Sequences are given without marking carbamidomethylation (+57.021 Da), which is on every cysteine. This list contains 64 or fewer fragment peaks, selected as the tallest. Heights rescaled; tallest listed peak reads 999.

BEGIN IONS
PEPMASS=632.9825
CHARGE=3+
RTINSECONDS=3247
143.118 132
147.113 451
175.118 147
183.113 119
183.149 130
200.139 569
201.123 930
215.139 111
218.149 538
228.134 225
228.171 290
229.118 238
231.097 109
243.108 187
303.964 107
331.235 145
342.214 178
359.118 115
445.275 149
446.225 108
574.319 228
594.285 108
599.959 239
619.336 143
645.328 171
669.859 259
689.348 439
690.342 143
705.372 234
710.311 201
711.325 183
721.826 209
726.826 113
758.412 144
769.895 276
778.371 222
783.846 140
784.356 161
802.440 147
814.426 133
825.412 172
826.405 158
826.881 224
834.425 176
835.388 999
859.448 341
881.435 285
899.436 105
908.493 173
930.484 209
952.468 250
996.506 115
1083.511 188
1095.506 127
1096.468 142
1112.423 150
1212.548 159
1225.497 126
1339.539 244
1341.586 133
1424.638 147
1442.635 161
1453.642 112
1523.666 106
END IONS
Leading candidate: no reliable match
Neutral mass: 1895.926 Da

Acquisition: The sample was obtained from Mus musculus. Proteins were subjected to digestion with trypsin. Precursors were fragmented using HCD; instrument: Q Exactive HF.